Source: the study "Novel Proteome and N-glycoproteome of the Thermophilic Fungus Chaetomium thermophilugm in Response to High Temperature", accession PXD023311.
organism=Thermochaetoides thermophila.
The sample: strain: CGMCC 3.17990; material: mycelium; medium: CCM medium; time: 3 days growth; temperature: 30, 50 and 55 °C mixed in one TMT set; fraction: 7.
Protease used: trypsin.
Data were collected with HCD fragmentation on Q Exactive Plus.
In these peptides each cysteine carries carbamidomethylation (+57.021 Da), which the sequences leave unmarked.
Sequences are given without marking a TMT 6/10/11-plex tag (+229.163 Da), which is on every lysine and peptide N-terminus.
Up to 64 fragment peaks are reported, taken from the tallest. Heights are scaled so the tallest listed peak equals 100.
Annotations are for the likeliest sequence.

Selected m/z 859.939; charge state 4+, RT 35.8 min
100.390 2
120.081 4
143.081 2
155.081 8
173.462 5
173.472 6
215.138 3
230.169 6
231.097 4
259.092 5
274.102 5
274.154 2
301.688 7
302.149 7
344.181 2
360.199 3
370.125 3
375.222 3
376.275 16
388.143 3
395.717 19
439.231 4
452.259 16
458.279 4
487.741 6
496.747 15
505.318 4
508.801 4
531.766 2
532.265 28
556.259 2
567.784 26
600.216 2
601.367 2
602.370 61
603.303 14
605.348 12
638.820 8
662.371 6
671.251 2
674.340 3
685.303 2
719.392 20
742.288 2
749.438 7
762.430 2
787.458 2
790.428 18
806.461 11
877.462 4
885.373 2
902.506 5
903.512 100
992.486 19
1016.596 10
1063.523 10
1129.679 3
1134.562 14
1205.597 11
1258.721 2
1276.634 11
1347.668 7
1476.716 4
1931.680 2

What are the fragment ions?
376.275: y1, 505.318: y2, 602.370: y3, 301.688: y3²⁺, 749.438: y4, 375.222: y4²⁺, 806.461: y5, 903.512: y6, 452.259: y6²⁺, 1016.596: y7, 508.801: y7²⁺, 1129.679: y8, 1258.721: y9, 787.458: y12²⁺, 458.279: b2, 605.348: b3, 662.371: b4, 719.392: b5, 790.428: b6, 877.462: b7, 992.486: b8, 1063.523: b9, 1134.562: b10, 1205.597: b11, 1276.634: b12, 1347.668: b13, 1476.716: b14, 762.430: a6, 143.081: internal AA, 155.081: internal PG, 215.138: internal TL, 231.097: internal ET, 259.092: internal EE, 274.102: internal ASD, 302.149: internal PGF, 344.181: internal ETL, 120.081: immonium F, 230.169: intact tag

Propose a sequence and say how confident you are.
DLFGGASDAAAAAEEEETLTEILPGFPEK
Estimated confidence: 0.99
Runners-up: none

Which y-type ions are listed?
y1, y2, y3, y4, y5, y6, y7, y8, y9 and y12.